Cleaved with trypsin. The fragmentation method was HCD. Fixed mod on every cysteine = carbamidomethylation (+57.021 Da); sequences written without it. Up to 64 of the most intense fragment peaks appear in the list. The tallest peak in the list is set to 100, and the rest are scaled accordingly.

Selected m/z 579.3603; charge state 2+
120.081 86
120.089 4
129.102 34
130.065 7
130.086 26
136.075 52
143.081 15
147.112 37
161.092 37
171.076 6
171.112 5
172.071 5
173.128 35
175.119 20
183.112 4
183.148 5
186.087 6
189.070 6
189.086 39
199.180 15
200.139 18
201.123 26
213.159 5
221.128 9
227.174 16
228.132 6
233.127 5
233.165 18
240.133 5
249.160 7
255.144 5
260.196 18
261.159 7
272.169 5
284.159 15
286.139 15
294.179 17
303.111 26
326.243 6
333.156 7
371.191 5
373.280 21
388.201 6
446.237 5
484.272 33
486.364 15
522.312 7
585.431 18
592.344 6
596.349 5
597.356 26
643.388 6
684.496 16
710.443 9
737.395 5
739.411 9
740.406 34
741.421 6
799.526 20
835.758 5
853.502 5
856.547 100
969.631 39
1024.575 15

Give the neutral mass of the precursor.
1156.706 Da, obtained as 2 × (m/z − 1.00728).

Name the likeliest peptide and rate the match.
TSLGN[Deamidated]VVLLLK, probability 0.99

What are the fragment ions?
y1 +K at 147.112 | y2 +L at 260.196 | y3 +L at 373.280 | y4 +L at 486.364 | y5 +V at 585.431 | y6 +V at 684.496 | y7 +N[Deamidated] at 799.526 | y8 +G at 856.547 | y9 +L at 969.631 | b2 +TS at 189.086 | y1-H2O at 129.102 | y1-NH3 at 130.086 | b2-H2O at 171.076 | b3-H2O at 284.159 | a2 at 161.092 | int(LGN[Deamidated]) at 286.139 | int(VLL) at 326.243 | int(GN[Deamidated]VV) at 371.191

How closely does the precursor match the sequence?
The theoretical value, m/z 579.3606, yields a relative error of -0.6 ppm.

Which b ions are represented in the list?
b2.

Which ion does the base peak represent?
m/z 856.547 = y8; the last 8 residues (GNVVLLLK), charge 1+.

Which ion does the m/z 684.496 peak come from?
m/z 684.496 corresponds to y6, i.e. the last 6 residues (VVLLLK), charge 1+.